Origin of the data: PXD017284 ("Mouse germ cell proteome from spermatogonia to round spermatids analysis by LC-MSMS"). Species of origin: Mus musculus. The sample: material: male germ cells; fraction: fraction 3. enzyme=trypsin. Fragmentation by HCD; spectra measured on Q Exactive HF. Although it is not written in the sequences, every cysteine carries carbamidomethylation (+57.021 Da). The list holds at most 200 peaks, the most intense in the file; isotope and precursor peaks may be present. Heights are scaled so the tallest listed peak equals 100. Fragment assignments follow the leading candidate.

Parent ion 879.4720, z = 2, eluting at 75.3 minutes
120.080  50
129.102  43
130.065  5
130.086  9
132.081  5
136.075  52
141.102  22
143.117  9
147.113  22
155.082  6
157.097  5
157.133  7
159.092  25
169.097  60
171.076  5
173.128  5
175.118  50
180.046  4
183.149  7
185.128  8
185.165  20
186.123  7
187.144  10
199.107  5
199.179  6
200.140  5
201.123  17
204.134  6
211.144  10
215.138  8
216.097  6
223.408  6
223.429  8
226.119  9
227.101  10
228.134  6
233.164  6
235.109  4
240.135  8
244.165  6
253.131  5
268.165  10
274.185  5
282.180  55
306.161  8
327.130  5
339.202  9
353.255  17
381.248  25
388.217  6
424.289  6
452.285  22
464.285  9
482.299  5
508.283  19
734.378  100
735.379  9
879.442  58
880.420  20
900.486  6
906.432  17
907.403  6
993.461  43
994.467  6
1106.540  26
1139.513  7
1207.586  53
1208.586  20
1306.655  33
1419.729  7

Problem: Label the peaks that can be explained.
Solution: 175.118 [y(1) +R] | 274.185 [y(2) +V] | 508.283 [y(4) +FS] | 734.378 [y(6) +PE] | 906.432 [y(8) +GD] | 993.461 [y(9) +S] | 1106.540 [y(10) +L] | 1207.586 [y(11) +T] | 1306.655 [y(12) +V] | 1419.729 [y(13) +L] | 268.165 [b(3) +VAP] | 339.202 [b(4) +A] | 452.285 [b(5) +L] | 143.117 [a(2)] | 424.289 [a(5)] | 141.102 [internal-AP-CO] | 157.133 [internal-AL-CO] | 169.097 [internal-AP] | 173.128 [internal-VT-CO] | 185.128 [internal-AL] | 187.144 [internal-TL-CO] | 199.107 [internal-PE-CO] | 201.123 [internal-VT] | 215.138 [internal-TL] | 227.101 [internal-PE] | 240.135 [internal-APA] | 282.180 [internal-PAL] | 381.248 [internal-PALV] | 120.080 [imm(F)] | 735.379 [y(6) isotope] | 994.467 [y(9) isotope] | 1208.586 [y(11) isotope]

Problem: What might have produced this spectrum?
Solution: VAPALVTLSGDPEFSVR
Probability correct: 0.99

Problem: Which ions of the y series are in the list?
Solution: y1, y2, y4, y6, y8, y9, y10, y11, y12 and y13.